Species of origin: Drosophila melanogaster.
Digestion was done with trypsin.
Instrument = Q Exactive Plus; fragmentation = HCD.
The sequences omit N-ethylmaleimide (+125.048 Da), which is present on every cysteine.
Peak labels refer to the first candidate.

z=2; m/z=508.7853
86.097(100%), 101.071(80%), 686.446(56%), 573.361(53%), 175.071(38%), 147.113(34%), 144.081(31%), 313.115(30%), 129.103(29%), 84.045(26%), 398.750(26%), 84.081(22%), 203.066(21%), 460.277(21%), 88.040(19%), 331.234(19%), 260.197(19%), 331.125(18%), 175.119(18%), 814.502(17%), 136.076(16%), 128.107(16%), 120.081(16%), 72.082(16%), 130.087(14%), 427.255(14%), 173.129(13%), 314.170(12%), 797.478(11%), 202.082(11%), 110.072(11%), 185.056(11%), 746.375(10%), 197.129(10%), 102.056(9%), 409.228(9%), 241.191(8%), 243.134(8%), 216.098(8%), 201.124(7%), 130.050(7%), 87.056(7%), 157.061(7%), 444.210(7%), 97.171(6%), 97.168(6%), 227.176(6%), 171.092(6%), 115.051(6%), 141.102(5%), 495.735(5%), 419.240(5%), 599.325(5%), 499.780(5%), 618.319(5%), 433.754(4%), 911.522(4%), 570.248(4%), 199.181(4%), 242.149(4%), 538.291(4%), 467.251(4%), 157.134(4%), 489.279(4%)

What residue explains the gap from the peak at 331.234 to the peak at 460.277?
The gap comes to 129.043. The residue that fits is glutamate (E), residue mass 129.043.

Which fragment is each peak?
147.113 -> y1 +K, 260.197 -> y2 +I, 331.234 -> y3 +A, 460.277 -> y4 +E, 573.361 -> y5 +L, 686.446 -> y6 +I, 814.502 -> y7 +Q, 203.066 -> b2 +DS, 331.125 -> b3 +Q, 444.210 -> b4 +I, 129.103 -> y1-H2O, 130.087 -> y1-NH3, 797.478 -> y7-NH3, 398.750 -> y7-H2O^2, 185.056 -> b2-H2O, 313.115 -> b3-H2O, 88.040 -> a1, 175.071 -> a2, 499.780 -> precursor-H2O^2, 199.181 -> internal IL-CO, 216.098 -> internal SQ, 227.176 -> internal IL, 242.149 -> internal QI, 243.134 -> internal LE, 314.170 -> internal LEA, 427.255 -> internal ILEA, 84.045 -> E-H2O immonium, 84.081 -> K-NH3 immonium, 86.097 -> L/I immonium, 101.071 -> Q immonium, 102.056 -> E immonium

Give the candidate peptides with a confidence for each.
DSQILEAIK
Confidence in the match: almost certain, 99%
Other contenders: none close

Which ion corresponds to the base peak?
m/z 86.097 represents L/I immonium, namely the immonium ion of leucine or isoleucine.

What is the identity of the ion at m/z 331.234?
m/z 331.234 = y3; the last 3 residues (AIK), charge 1+.